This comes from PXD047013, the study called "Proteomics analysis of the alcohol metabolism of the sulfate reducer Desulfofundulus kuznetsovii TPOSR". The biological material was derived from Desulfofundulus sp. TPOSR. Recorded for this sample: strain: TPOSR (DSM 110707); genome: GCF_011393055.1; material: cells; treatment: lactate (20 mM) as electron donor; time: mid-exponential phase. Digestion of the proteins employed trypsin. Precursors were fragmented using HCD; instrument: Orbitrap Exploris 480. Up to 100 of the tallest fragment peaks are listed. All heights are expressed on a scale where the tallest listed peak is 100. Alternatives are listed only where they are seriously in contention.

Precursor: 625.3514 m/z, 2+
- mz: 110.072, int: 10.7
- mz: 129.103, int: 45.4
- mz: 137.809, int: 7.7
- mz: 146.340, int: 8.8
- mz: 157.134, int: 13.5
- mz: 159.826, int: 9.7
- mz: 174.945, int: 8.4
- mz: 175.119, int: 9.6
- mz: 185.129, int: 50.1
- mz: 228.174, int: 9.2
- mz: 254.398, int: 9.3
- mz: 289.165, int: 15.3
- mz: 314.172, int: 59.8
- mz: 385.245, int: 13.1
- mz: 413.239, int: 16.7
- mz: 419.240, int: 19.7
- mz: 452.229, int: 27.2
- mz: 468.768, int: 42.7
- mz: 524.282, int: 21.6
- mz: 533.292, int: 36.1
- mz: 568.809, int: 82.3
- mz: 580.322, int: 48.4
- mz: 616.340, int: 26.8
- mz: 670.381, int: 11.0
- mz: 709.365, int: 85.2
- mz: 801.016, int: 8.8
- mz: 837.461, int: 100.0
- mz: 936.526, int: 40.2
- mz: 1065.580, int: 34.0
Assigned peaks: y_1 +R 175.119; y_3 +GG 289.165; y_4 +Y 452.229; y_5 +K 580.322; y_6 +E 709.365; y_7 +K 837.461; y_7 2+ 419.240; y_8 +V 936.526; y_8 2+ 468.768; y_9 +E 1065.580; y_9 2+ 533.292; y_10 2+ +A 568.809; b_2 +LA 185.129; b_3 +E 314.172; b_4 +V 413.239; b_6 +KE 670.381; y_9-H2O 2+ 524.282; a_2 157.134; a_4 385.245; prec-H2O 2+ 616.340; int(VK) 228.174
Interpretation: LAEVKEKYGGR
Conf.: 99%
Monoisotopic mass: 1248.6826 Da
Precursor error: +4.5 ppm
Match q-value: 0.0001
Protein match: Thiosulfate reductase / polysulfide reductase chain A (SAMN02745219_00144, A0A1M6AHT1)
Observed mass: 1248.688 Da